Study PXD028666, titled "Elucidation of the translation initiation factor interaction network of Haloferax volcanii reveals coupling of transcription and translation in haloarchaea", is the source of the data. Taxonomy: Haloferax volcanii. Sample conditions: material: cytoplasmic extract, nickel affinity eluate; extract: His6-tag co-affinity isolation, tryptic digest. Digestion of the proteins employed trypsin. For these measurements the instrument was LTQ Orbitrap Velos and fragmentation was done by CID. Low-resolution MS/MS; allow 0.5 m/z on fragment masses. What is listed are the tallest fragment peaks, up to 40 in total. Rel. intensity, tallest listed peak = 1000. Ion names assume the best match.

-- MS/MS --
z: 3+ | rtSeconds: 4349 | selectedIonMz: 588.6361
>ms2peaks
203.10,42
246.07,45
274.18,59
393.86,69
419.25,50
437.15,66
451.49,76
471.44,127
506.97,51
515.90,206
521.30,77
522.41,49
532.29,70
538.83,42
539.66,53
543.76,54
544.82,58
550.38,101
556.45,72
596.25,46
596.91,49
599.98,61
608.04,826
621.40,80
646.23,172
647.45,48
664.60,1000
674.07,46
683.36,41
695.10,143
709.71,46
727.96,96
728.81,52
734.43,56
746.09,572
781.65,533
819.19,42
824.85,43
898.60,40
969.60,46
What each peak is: 203.10 b2 | 274.18 b3 | 393.86 y7(2+) | 419.25 b4-H2O | 437.15 b4 | 451.49 y8(2+) | 515.90 y9(2+) | 532.29 b5-H2O | 550.38 b5 | 556.45 y5-NH3 | 596.25 b11(2+) | 608.04 y11(2+) | 621.40 b6 | 646.23 b12(2+) | 664.60 y12(2+) | 695.10 b13(2+) | 734.43 b7 | 746.09 y13(2+) | 781.65 y14(2+)
Shortlist:
* SDAYLALEDGRVVEAR	almost certain
Modified residues: none | Mass error: +0.8 ppm | Intensity explained: 78% | Bond coverage: 11 of 15 | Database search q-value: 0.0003 | Protein match: Carbamoyl phosphate synthase small chain (carA, A0A8T5CVL4) | Residues: 2-17 | Protein's organism: Haloferax volcanii | Precursor neutral mass: 1762.886 Da | Stretches of unproven order: S1-D2, G10-R11, E14-R16